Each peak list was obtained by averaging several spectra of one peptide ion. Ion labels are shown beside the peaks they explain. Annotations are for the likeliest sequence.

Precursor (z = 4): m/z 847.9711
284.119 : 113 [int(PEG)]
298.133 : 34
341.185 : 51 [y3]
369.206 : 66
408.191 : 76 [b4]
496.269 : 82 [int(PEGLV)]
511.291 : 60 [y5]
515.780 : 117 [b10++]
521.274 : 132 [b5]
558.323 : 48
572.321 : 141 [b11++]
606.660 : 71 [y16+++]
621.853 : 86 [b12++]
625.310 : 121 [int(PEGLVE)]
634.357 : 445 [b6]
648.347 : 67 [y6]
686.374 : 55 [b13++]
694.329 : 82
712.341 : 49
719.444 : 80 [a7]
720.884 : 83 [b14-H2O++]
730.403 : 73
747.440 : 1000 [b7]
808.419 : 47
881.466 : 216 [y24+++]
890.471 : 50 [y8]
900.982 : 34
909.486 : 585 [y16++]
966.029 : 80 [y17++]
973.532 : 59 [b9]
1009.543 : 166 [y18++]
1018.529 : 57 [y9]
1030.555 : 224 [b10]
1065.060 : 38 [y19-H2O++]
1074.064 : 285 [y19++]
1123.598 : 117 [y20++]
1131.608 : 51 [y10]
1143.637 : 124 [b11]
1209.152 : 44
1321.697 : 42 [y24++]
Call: NHGVILIPEGLVESIPELYALLQEIHGLHGK
Confidence in the match: very strong, 99%
Alternatives: none in contention
PTMs: none | Matched intensity: 91% | Order not shown by the fragments: N1-V4, P8-E9, P16-L21, E24-I25, G27-L28, H29-K31

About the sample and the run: Sample organism: Zea mays. The spectra were recorded with CID fragmentation.